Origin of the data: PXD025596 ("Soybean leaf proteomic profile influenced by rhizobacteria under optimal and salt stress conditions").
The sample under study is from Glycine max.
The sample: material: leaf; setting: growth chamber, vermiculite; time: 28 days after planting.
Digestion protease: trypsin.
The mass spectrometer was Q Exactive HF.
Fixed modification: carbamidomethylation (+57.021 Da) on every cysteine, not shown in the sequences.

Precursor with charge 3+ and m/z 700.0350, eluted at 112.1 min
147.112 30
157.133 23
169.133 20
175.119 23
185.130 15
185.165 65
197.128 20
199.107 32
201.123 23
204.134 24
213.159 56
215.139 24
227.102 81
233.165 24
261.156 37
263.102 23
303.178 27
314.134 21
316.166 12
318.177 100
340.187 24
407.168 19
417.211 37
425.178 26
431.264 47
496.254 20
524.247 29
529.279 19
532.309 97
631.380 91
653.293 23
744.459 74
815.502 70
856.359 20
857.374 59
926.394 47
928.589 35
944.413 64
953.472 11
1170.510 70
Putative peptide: EASHVEGFSPELALVTIGGGK (confident)
Modified residues: none; Monoisotopic mass: 2097.0742 Da; Precursor mass error: +4.3 ppm; Bond coverage: 15 of 20; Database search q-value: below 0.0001; Measured neutral mass: 2097.083 Da; Order taken from the database: E1-H4, G7-F8, P10-E11
Interpreted peaks:
ion	m/z
y1 +K	147.112
y2 +G	204.134
y3 +G	261.156
y4 +G	318.177
y5 +I	431.264
y6 +T	532.309
y7 +V	631.380
y8 +L	744.459
y9 +A	815.502
y10 +L	928.589
b4	425.178
b5 +V	524.247
b6 +E	653.293
b8 +GF	857.374
b9 +S	944.413
b11 +PE	1170.510
b4-H2O	407.168
b9-H2O	926.394
a5	496.254
int LA-CO	157.133
int LA	185.130
int LV-CO	185.165
int TI-H2O	197.128
int PE-CO	199.107
int VT	201.123
int LV	213.159
int TI	215.139
int PE	227.102
int SPE	314.134
int PEL	340.187